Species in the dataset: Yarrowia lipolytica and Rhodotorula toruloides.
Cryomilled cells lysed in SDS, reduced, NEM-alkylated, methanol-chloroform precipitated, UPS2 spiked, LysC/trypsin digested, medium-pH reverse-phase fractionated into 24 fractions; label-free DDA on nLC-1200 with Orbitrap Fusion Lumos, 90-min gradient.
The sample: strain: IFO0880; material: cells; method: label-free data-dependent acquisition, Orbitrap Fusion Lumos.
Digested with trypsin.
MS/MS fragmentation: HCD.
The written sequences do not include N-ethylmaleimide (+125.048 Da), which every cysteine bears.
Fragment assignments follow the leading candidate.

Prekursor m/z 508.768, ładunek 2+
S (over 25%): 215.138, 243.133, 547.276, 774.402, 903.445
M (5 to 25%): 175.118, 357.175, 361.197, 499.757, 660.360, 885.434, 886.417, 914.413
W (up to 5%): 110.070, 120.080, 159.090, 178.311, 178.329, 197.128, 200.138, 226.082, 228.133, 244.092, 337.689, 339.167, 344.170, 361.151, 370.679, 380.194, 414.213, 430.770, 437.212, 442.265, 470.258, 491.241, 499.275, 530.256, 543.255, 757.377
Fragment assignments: 175.12: y1 | 361.20: y2 | 547.28: y3 | 660.36: y4 | 774.40: y5 | 903.45: y6 | 243.13: b2 | 357.18: b3 | 470.26: b4 | 344.17: y2-NH3 | 757.38: y5-NH3 | 885.43: y6-H2O | 886.42: y6-NH3 | 339.17: b3-H2O | 215.14: a2 | 442.27: a4 | 499.76: prec-H2O 2+ | 200.14: NL-CO internal | 226.08: EN-H2O internal | 228.13: NL internal | 244.09: EN internal | 414.21: NLW internal | 543.26: ENLW internal | 159.09: imm W
Best match: IENLWWR 99%
PTMs: none | Elemental formula: C49H69N13O11 | Intensity explained: 92%